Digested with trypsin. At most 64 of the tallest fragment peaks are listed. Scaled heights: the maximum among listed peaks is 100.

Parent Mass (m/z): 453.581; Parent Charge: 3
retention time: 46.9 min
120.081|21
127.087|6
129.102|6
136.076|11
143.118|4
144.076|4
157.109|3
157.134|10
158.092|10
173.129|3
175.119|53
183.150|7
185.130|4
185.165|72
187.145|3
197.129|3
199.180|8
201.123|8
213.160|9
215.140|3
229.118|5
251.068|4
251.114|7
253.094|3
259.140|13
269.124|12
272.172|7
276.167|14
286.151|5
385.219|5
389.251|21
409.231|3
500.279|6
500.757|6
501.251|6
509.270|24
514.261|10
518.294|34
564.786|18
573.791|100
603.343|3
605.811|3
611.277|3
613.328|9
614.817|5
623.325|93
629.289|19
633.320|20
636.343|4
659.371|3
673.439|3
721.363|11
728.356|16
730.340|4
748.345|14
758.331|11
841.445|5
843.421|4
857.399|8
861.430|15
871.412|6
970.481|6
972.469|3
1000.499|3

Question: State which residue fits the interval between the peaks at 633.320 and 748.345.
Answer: The separation is 115.025, consistent with aspartate (D) at residue mass 115.027.

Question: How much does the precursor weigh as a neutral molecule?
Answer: 1357.721 Da [(m/z − 1.00728) × 3].

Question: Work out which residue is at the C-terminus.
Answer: R, that is, arginine.

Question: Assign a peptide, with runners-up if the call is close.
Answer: LVERLDDELTR (0.99)

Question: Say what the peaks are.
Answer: 157.109: y1-H2O; 158.092: y1-NH3; 175.119: y1; 185.165: a2; 187.145: int. LT-CO; 197.129: int. LT-H2O; 201.123: int. VE-CO; 213.160: b2; 215.140: int. LT; 229.118: int. VE; 259.140: y2-NH3; 276.167: y2; 286.151: int. ER; 385.219: int. VER; 389.251: y3; 500.279: y4-H2O; 500.757: y8-NH3^2; 509.270: y8^2; 514.261: int. ERLD; 518.294: y4; 564.786: y9-H2O^2; 573.791: y9^2; 614.817: y10-NH3^2; 623.325: y10^2; 633.320: y5; 730.340: y6-H2O; 748.345: y6; 841.445: b7; 843.421: y7-H2O; 861.430: y7; 970.481: b8; 1000.499: y8-NH3

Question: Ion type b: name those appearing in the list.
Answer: b2, b7 and b8.